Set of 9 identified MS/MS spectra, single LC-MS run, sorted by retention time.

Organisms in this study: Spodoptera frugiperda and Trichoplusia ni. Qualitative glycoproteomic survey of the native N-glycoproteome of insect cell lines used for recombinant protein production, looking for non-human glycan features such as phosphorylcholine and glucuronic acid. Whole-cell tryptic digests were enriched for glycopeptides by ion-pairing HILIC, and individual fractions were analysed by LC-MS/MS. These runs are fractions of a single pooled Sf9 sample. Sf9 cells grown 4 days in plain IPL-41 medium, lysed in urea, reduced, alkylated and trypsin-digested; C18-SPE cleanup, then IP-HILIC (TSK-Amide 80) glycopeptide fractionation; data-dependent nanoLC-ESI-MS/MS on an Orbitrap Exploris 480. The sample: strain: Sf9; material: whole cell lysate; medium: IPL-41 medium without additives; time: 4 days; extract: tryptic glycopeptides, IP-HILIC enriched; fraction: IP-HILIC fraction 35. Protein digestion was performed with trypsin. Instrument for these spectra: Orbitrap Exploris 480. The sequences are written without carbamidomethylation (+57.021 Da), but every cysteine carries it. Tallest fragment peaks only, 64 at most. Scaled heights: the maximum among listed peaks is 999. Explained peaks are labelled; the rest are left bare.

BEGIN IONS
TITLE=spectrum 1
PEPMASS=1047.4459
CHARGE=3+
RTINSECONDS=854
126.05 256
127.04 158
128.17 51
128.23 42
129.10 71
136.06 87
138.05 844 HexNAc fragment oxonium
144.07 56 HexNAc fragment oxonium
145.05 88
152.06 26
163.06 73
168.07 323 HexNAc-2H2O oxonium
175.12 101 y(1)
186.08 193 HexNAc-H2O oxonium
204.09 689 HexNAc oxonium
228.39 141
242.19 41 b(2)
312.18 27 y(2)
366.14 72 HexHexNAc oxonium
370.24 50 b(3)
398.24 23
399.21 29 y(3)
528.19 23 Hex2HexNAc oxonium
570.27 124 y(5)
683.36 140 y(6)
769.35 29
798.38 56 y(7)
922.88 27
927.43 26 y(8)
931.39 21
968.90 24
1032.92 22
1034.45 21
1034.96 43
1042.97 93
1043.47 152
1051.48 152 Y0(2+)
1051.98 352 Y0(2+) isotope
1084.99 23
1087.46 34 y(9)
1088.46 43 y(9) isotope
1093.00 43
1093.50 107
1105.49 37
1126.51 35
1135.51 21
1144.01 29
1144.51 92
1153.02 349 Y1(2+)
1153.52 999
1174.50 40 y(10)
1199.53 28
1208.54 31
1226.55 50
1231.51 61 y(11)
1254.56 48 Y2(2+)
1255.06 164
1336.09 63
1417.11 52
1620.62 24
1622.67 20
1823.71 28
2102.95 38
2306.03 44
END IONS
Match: LKQLCNN[+1038.3751]GSCEDIGNSHR
Confidence: 90%
Measured neutral mass: 3139.316 Da
Residues whose order the peaks leave open: L1-K2, L4-N7, G14-N15

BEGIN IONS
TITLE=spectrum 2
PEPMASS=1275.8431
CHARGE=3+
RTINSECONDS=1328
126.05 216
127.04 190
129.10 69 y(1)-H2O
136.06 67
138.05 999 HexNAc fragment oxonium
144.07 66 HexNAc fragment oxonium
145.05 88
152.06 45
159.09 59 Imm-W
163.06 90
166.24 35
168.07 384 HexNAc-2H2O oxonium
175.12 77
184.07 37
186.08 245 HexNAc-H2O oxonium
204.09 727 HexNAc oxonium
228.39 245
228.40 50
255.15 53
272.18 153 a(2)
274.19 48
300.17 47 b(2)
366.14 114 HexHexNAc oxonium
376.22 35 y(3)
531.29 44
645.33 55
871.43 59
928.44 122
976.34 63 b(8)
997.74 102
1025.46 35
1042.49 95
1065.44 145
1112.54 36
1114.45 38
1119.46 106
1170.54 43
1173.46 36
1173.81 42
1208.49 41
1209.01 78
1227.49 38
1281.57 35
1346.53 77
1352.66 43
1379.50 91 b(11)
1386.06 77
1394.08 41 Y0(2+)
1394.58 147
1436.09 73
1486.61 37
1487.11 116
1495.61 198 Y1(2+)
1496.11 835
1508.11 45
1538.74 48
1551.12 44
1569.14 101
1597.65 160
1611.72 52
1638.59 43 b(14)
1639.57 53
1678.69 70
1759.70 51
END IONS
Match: WLCDGDNDCKDGSDERNCTIQTK plus an N-glycan of composition HexNAc2Hex3Fuc1 (+1038.375 Da), site not determined
Confidence: 90%
Measured neutral mass: 3824.507 Da

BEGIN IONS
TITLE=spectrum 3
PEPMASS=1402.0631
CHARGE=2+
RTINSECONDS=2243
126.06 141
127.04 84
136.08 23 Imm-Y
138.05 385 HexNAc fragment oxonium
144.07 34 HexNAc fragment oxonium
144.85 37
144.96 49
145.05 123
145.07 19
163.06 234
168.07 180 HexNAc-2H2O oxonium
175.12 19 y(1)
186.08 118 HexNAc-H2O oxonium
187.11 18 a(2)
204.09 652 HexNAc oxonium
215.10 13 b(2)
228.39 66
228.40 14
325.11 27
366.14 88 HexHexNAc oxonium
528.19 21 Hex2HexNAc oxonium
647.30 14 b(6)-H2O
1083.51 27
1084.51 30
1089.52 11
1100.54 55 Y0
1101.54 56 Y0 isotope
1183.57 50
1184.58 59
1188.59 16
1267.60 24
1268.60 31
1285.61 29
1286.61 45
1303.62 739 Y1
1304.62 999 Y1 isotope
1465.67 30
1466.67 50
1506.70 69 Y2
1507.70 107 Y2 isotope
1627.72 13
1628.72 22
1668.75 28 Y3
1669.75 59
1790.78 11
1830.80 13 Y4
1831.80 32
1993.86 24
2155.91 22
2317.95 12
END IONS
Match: DVYTSVFN[+1702.5813]R
Confidence: 90%
Measured neutral mass: 2802.112 Da
Residues whose order the peaks leave open: D1-V2, Y3-N8

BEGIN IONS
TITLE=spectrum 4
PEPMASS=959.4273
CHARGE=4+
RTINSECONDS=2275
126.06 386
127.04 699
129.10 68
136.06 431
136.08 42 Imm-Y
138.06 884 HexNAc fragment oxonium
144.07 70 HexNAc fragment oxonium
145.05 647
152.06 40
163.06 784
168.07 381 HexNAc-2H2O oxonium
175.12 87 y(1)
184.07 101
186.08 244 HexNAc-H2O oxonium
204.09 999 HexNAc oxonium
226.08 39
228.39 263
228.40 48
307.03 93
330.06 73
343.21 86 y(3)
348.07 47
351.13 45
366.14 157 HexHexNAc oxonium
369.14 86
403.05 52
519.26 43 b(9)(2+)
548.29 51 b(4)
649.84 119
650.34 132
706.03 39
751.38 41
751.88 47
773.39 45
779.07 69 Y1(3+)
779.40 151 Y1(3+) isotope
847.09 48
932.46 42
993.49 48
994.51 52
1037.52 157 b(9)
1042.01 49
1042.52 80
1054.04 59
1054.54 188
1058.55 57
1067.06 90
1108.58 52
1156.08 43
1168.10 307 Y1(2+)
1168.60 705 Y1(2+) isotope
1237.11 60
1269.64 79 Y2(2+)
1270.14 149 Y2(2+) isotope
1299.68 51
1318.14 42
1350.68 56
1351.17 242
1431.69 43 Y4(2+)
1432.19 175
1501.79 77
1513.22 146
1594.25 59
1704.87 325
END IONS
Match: LDYRPPHGTPPPN[+1702.5813]FTVPAR
Confidence: 90%
Measured neutral mass: 3833.680 Da
Residues whose order the peaks leave open: L1-R4, P5-T9, P10-V16, P17-A18

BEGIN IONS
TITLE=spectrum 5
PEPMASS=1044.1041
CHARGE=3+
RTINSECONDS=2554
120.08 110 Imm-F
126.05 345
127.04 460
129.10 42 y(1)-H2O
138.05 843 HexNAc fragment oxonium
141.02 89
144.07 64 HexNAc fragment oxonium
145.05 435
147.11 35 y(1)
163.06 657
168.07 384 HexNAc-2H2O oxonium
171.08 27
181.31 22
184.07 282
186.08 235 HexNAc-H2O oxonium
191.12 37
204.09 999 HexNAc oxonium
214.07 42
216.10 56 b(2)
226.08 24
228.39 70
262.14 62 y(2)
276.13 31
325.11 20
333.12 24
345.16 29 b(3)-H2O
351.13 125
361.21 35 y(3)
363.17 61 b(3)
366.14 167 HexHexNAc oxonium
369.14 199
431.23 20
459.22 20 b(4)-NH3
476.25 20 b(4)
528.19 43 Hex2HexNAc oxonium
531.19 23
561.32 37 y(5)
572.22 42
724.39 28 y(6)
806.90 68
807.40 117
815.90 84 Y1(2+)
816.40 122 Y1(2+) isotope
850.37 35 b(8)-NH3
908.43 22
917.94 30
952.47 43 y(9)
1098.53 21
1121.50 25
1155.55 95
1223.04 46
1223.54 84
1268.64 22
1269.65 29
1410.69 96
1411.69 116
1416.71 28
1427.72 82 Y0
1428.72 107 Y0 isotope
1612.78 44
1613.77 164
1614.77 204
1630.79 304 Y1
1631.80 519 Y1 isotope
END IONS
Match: QSFIGGN[+1702.5813]YSLVDK
Confidence: 90%
Source protein: Heparanase (LOC118262660, A0A2H1VBP0)
Measured neutral mass: 3129.290 Da
Residues whose order the peaks leave open: Q1-S2, G5-N7, S9-L10

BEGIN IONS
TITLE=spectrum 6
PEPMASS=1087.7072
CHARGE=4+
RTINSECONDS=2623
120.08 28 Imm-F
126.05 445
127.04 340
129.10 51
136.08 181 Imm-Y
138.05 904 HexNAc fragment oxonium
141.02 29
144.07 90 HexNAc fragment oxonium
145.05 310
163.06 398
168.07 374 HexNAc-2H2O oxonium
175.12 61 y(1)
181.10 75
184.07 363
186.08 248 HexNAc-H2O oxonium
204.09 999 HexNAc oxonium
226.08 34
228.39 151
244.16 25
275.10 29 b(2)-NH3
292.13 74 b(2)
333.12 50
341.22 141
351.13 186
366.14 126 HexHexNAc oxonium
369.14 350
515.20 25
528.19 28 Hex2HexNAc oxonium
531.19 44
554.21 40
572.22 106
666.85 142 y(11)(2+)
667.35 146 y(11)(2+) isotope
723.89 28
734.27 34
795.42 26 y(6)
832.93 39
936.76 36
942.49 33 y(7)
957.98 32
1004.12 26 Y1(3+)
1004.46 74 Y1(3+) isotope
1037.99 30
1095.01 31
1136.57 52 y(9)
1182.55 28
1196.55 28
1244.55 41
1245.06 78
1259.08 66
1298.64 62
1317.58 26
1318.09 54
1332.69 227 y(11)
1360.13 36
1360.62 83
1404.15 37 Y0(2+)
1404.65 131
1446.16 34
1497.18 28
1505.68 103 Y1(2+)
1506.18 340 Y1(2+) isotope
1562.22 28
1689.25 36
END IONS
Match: YQGGDVN[+1540.5285]CSYSMIPVGHFQHQNLR
Confidence: 90%
Source protein: Guanylate cyclase (LOC118267003, A0A2H1WKG2)
Measured neutral mass: 4346.800 Da
Residues whose order the peaks leave open: Y1-Q2, G3-I13, P14-V15, G16-H17, Q19-L23

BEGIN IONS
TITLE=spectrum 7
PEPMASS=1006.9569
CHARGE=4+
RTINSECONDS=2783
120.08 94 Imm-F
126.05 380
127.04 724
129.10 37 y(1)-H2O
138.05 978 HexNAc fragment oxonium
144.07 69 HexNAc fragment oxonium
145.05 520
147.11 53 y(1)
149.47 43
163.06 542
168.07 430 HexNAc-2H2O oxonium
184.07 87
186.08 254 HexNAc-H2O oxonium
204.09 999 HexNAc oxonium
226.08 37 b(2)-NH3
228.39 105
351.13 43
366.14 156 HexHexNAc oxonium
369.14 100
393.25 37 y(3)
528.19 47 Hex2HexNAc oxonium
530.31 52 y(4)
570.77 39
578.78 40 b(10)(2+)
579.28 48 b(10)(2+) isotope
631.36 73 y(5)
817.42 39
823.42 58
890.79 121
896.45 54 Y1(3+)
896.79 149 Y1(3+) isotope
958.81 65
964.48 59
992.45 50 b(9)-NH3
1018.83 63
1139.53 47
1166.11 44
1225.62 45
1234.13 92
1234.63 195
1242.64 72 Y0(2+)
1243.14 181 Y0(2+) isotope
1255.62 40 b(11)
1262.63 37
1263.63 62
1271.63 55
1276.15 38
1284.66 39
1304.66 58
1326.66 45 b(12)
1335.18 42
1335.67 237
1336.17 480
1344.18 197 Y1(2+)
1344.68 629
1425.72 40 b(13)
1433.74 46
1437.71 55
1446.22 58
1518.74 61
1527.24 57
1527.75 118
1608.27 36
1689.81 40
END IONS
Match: QNDAVRPNNFVAVN[+1540.5285]NTVTHFVK
Confidence: 90%
Measured neutral mass: 4023.798 Da
Residues whose order the peaks leave open: Q1-F10, N14-V17, F20-V21

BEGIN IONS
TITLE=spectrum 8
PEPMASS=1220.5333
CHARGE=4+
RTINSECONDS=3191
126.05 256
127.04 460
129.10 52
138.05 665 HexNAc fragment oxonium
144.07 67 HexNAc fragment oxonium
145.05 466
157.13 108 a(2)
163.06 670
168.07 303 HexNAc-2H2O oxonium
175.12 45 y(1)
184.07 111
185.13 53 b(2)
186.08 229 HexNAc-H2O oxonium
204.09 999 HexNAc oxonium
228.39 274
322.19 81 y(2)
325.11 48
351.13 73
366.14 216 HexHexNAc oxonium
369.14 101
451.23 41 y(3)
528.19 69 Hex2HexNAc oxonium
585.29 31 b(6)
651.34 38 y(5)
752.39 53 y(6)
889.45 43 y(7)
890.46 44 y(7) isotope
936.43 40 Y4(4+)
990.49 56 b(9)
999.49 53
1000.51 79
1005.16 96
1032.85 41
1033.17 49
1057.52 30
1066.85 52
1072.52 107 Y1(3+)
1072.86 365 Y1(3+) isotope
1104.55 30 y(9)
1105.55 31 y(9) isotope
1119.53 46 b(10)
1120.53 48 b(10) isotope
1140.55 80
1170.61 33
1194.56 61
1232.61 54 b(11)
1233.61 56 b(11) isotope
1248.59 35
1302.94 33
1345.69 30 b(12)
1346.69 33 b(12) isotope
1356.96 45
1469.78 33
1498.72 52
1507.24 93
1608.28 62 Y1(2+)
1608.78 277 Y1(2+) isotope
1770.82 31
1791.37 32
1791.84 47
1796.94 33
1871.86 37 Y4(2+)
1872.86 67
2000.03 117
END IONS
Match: AIADDVKNYELITGYQN[+1864.6342]NTHTTVEFR as its M+2 isotope
Confidence: 90%
Source protein: MOXD1 homolog 1 (LOC118271857, A0A9R0DLZ4)
Measured neutral mass: 4878.104 Da (M+2 peak)
Residues whose order the peaks leave open: A1-I2, A3-V6, K7-Y9, T13-N17, N18-T19, T22-V23

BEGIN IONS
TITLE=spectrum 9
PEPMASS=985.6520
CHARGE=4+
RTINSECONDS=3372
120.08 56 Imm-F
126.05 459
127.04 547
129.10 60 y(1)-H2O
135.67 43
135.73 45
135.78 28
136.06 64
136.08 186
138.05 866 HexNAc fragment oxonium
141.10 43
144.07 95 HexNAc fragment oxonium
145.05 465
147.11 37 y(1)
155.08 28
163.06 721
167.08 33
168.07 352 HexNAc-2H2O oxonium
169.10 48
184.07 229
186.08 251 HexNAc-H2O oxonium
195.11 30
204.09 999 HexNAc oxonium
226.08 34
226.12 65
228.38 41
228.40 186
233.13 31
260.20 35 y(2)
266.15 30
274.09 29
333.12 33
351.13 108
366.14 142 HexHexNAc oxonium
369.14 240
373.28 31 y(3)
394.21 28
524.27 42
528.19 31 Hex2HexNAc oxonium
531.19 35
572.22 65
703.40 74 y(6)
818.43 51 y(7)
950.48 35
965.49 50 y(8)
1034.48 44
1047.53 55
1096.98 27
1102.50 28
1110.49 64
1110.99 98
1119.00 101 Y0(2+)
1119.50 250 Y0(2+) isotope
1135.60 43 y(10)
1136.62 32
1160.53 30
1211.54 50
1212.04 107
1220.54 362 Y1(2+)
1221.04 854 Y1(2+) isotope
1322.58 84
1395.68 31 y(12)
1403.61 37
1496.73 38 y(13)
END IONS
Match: GNGTNCHTMEGLFDSQDLLK plus an N-glycan near 1703 Da; its composition is open
Confidence: 90%
Measured neutral mass: 3938.579 Da